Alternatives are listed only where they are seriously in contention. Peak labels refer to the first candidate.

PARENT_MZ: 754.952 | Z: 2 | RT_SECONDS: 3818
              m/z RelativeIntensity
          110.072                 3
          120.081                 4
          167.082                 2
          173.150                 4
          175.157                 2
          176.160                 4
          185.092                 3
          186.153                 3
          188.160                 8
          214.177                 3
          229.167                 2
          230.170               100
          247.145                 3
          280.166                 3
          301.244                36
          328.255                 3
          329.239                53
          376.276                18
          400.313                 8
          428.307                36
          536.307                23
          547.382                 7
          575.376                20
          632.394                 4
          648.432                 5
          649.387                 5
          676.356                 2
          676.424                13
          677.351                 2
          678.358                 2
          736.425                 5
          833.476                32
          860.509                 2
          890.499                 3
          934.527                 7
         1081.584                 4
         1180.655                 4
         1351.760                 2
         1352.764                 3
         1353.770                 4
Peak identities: 376.276 y1 +K[+229.1629]; 536.307 y2 +C[+57.0215]; 649.387 y3 +I; 736.425 y4 +S; 833.476 y5 +P; 934.527 y6 +T; 1081.584 y7 +F; 1180.655 y8 +V; 329.239 b1 +[+229.1629]-V; 428.307 b2 +V; 575.376 b3 +F; 676.424 b4 +T; 860.509 b6 +PS; 301.244 a1; 400.313 a2; 547.382 a3; 648.432 a4; 167.082 internal-PS-H2O; 185.092 internal-PS; 247.145 internal-VF; 120.081 immonium F; 230.170 cleaved tag
Putative peptide: [+229.1629]-VVFTPSIC[+57.0215]K[+229.1629] (0.99)
Mods: a TMT 6/10/11-plex tag on the N-terminus, carbamidomethylation on C8 and a TMT 6/10/11-plex tag on K9
Molecular formula: C64[13C]8H119N13[15N]2O17S
Theoretical neutral mass: 1507.8838 Da
Intensity explained: 87%
Bonds covered: 8 of 8
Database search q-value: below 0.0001

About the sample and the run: The sample under study is from Mus musculus. The protease used was trypsin. Analysis was carried out on Q Exactive HF.